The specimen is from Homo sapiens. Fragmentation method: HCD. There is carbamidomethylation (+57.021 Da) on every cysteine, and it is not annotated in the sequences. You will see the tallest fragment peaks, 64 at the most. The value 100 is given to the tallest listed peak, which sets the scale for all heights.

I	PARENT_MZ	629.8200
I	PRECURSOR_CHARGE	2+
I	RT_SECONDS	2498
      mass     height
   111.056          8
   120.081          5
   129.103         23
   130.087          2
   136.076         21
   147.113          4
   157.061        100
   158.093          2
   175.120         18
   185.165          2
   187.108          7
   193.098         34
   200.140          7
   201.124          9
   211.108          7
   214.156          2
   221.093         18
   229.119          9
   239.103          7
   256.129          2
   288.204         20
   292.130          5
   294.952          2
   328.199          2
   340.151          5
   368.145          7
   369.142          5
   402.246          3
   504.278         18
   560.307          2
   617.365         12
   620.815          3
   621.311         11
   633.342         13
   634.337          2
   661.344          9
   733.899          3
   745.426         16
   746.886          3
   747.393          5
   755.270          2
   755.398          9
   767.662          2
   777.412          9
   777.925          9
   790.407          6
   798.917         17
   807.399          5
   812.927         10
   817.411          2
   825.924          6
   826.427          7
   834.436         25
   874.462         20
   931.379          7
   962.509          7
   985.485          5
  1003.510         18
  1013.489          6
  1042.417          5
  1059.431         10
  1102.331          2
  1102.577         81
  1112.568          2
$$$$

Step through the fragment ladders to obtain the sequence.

Precursor m/z 629.8200 at 2+ works out to 1257.625 Da neutral mass.

Take water plus a proton (19.018) as the start and read the y series from the C-terminus:
y1 175.120: +156.102 = R
y2 288.204: +113.084 = L/I
y4 504.278: +216.074 = maybe D + T, or E + S; order not shown
y5 617.365: +113.087 = L/I
y6 745.426: +128.061 = Q
y7 874.462: +129.036 = E
y8 1003.510: +129.048 = E
y9 1102.577: +99.067 = V
Delta mass, final y ion to intact peptide (MH+): 156.06 = N with the terminal +42.01

Start at 1.007 (a proton) and follow the b series from the N-terminus:
b1 157.061: +156.054 = N with the terminal +42.01
b2 256.129: +99.068 = V

So far the sequence reads (ac)-NVEEQL[216.074 Da]LR, with masses in place of the unread parts. Mass does not tell L from I, so L stands for either.

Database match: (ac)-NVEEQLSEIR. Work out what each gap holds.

216.074: SE, 216.075 by calculation
Its calculated mass is 1257.620 Da, and the precursor gives 1257.625.

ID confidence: secure
Assigned peaks:
175.12  y1
288.20  y2
504.28  y4
617.37  y5
745.43  y6
874.46  y7
1003.51  y8
1102.58  y9
157.06  b1
256.13  b2
158.09  y1-NH3
239.10  b2-NH3
368.15  b3-NH3
620.82  precursor-H2O++
621.31  precursor-NH3++
201.12  int. LS
211.11  int. VE-H2O
229.12  int. VE